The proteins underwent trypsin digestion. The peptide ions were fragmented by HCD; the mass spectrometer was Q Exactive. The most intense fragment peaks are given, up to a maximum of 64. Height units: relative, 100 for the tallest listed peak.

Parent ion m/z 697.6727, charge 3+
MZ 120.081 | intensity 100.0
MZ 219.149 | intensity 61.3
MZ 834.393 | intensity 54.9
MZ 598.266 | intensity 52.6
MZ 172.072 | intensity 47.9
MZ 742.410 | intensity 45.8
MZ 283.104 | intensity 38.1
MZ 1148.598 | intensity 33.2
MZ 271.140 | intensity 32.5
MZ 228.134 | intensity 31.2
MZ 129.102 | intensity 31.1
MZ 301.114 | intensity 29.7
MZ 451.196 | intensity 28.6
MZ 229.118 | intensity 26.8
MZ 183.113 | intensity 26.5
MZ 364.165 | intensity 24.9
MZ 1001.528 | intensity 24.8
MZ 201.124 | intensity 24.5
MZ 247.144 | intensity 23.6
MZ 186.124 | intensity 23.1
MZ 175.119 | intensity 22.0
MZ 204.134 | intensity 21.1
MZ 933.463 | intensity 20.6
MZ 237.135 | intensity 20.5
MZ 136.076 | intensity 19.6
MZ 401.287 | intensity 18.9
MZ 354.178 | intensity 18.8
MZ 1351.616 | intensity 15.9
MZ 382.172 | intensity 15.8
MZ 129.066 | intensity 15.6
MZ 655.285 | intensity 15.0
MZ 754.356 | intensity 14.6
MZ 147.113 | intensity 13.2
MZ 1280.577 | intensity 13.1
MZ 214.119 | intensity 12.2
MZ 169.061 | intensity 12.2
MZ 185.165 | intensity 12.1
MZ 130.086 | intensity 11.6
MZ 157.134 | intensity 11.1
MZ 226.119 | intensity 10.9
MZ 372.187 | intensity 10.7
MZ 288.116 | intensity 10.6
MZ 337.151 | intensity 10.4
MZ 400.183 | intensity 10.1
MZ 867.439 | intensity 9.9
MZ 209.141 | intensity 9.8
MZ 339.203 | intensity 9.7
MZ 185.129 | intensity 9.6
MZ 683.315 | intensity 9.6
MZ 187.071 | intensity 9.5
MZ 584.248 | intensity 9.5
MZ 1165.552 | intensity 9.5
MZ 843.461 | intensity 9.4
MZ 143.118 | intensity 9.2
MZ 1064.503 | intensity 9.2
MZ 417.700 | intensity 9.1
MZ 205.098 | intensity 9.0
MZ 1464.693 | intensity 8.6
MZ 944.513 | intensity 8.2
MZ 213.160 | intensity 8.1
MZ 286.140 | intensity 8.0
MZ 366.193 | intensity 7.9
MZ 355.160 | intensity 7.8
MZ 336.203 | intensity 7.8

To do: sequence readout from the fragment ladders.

Precursor: m/z 697.6727; charge: 3+; neutral mass: 2089.996 Da.

Start at 19.018 (water plus a proton) and follow the y series from the C-terminus:
y1 147.113: +128.095 = K
y2 204.134: +57.021 = G
y3 364.165: +160.031 = C(+57.02)
y4 451.196: +87.031 = S
y5 598.266: +147.070 = F
y7 834.393: +236.127 = possibly H + V
y8 933.463: +99.070 = V
y9 1064.503: +131.040 = M
y10 1165.552: +101.049 = T
y11 1280.577: +115.025 = D
y12 1351.616: +71.039 = A
y13 1464.693: +113.077 = L/I
Subtracting the last y ion from MH+: 626.31 = unidentified residues

Take a proton (1.007) as the start and read the b series from the N-terminus:
b? 129.066: +128.059 = possibly Q, or A + G
b? 228.134: +99.068 = V

Given the precursor mass, the b ion at 228.134 and the y ion at 1464.693 break bonds that are 399.18 apart: unidentified residues

Together the steps give [128.059]V[399.18]LADTMV[236.127]FSC[+57.0215]GK, with each open stretch written as its mass. Any L could be I.

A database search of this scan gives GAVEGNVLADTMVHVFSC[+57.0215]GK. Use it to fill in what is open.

GA weighs 128.059, for the gap of 128.059.
EGNV weighs 399.175, for the gap of 399.18.
HV weighs 236.127, for the gap of 236.127.
Whole peptide: calculated 2089.992 Da, measured 2089.996.

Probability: 0.99
Matched peaks: 147.113 [y1 +K] | 204.134 [y2 +G] | 364.165 [y3 +C[+57.0215]] | 451.196 [y4 +S] | 598.266 [y5 +F] | 834.393 [y7 +HV] | 417.700 [y7²⁺] | 933.463 [y8 +V] | 1064.503 [y9 +M] | 1165.552 [y10 +T] | 1280.577 [y11 +D] | 1351.616 [y12 +A] | 1464.693 [y13 +L] | 129.066 [b2 +GA] | 228.134 [b3 +V] | 129.102 [y1-H2O] | 130.086 [y1-NH3] | 186.124 [y2-H2O] | 271.140 [int. GNV] | 283.104 [int. EGN-H2O] | 286.140 [int. VEG] | 301.114 [int. EGN] | 336.203 [int. VHV] | 400.183 [int. VEGN] | 120.081 [immonium F]